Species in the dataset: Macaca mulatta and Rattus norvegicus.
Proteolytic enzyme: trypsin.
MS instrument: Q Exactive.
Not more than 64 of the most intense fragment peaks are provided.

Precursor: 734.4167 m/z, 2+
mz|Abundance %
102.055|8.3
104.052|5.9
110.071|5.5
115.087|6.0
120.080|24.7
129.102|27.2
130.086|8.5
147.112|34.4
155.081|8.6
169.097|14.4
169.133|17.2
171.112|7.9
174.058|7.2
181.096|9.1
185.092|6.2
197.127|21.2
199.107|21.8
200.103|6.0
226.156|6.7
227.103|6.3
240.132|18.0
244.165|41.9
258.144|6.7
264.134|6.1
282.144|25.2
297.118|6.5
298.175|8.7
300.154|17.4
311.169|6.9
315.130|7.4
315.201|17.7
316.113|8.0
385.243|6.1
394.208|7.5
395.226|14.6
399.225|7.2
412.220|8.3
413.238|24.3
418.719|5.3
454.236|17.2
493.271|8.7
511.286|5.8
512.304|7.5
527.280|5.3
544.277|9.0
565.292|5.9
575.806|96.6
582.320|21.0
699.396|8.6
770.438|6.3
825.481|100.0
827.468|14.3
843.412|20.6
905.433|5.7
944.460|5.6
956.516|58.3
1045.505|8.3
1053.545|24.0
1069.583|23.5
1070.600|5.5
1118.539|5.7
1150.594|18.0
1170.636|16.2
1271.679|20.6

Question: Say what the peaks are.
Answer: 147.112 y1 +K, 244.165 y2 +P, 315.201 y3 +A, 825.481 y8, 413.238 y8++, 956.516 y9 +M, 1069.583 y10 +L, 1170.636 y11 +T, 1271.679 y12 +T, 197.127 b2 +VP, 298.175 b3 +T, 399.225 b4 +T, 512.304 b5 +L, 129.102 y1-H2O, 130.086 y1-NH3, 226.156 y2-H2O, 169.133 a2, 282.144 internal PTT-H2O, 300.154 internal PTT, 311.169 internal PVN, 412.220 internal PVNT, 511.286 internal PVNTV, 544.277 internal PTTLM, 582.320 internal PVNTVA, 104.052 imm(M)

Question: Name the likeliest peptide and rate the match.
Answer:
  VPTTLMPVNTVAPK (99%)

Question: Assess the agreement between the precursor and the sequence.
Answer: m/z calculated: 734.4156. Resulting error: +1.5 ppm.

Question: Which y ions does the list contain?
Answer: y1, y2, y3, y8, y9, y10, y11 and y12.

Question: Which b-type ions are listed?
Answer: b2, b3, b4 and b5.